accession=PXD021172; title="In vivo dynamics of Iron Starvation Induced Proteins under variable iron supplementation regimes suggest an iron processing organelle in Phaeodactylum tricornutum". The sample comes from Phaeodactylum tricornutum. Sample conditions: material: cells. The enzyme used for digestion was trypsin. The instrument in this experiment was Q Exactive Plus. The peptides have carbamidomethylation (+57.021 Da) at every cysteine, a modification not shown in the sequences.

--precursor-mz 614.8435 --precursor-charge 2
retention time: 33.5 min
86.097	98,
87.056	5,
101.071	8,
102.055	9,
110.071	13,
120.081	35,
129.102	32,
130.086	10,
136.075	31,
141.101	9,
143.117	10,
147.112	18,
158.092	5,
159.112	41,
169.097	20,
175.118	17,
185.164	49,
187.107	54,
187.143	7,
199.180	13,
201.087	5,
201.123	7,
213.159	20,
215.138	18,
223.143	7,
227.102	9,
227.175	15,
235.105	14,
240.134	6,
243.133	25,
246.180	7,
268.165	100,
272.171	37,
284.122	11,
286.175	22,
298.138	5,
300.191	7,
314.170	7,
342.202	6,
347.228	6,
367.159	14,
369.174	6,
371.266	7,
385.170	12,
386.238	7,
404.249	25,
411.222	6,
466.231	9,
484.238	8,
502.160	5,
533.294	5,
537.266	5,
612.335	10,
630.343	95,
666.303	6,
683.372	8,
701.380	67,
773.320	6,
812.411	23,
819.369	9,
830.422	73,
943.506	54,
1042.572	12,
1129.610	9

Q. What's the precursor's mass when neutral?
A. The calculation (m/z − 1.00728) × 2 returns 1227.672 Da.

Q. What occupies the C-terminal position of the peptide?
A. Lysine (K)

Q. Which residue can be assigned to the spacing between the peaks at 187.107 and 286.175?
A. Delta = 99.068; match: valine (V) (residue mass 99.068).

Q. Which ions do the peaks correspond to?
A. 147.112 [y_1], 246.180 [y_2], 347.228 [y_3], 404.249 [y_4], 533.294 [y_5], 630.343 [y_6], 701.380 [y_7], 830.422 [y_8], 943.506 [y_9], 1042.572 [y_10], 1129.610 [y_11], 187.107 [b_2], 286.175 [b_3], 129.102 [y_1-H2O], 130.086 [y_1-NH3], 386.238 [y_4-H2O], 612.335 [y_6-H2O], 683.372 [y_7-H2O], 812.411 [y_8-H2O], 169.097 [b_2-H2O], 268.165 [b_3-H2O], 159.112 [a_2], 185.164 [internal VI-CO], 201.087 [internal EA], 201.123 [internal TV], 213.159 [internal VI], 215.138 [internal IE-CO], 227.102 [internal PE], 243.133 [internal IE], 284.122 [internal PEG], 298.138 [internal EAP], 300.191 [internal SVI], 314.170 [internal IEA], 342.202 [internal VIE], 385.170 [internal PEGT], 411.222 [internal IEAP], 484.238 [internal PEGTV], 86.097 [imm L/I], 102.055 [imm E]

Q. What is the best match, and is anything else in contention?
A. VSVIEAPEGTVK
Estimated probability: 99%

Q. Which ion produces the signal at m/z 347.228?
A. m/z 347.228 is assigned as y_3, that is, the last 3 residues (TVK), charge 1+.

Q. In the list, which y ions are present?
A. y1, y2, y3, y4, y5, y6, y7, y8, y9, y10 and y11.

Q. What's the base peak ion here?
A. Peak at m/z 268.165, assigned b_3-H2O: the first 3 residues (VSV), charge 1+ after loss of water.

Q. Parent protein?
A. Pyruvate kinase (PK3, Q2TSW8), residues 508 to 519.